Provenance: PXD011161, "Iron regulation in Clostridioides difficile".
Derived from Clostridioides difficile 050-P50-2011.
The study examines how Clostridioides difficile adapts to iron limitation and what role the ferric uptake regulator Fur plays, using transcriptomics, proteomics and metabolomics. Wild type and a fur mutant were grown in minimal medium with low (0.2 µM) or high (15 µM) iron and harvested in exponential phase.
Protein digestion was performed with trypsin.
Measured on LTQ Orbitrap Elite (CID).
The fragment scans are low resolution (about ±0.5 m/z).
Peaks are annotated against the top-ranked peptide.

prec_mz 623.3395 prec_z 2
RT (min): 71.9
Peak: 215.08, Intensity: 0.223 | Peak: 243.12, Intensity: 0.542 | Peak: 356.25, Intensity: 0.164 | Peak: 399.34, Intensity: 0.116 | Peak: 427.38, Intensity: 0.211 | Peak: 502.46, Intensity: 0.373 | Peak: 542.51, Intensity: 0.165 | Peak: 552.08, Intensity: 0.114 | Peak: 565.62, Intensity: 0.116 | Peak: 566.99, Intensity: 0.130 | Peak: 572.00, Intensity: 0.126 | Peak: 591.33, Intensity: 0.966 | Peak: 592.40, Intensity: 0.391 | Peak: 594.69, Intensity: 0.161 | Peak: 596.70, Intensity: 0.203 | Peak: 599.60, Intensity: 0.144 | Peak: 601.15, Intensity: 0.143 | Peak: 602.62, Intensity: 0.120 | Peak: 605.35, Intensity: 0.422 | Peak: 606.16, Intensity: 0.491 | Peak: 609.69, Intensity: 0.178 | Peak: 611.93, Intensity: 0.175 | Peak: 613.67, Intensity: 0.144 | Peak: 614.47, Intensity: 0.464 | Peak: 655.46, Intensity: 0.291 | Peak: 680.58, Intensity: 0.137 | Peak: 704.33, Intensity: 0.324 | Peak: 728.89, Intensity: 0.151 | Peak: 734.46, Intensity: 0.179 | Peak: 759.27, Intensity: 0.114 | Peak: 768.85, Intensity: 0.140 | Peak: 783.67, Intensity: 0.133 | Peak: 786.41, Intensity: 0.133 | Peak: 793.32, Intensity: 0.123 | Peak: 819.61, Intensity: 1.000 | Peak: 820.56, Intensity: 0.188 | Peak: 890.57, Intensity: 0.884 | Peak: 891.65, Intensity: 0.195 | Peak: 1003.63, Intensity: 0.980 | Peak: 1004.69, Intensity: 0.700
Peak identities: a2 = 215.08; b2 = 243.12; b3 = 356.25; a4 = 399.34; b4 = 427.38; y9^2 = 502.46; b5 = 542.51; y10^2 = 566.99; y5 = 591.33; y5 iso1 = 592.40; precursor-H2O^2 = 614.47; b6 = 655.46; y6 = 704.33; b7-H2O = 734.46; y7 = 819.61; y7 iso1 = 820.56; y8 = 890.57; y8 iso1 = 891.65; y9 = 1003.63; y9 iso1 = 1004.69
Call: LELADIPEAFK
Estimated probability: 0.99
Precursor error: -0.6 ppm
Species: Clostridioides difficile
Observed mass: 1244.664 Da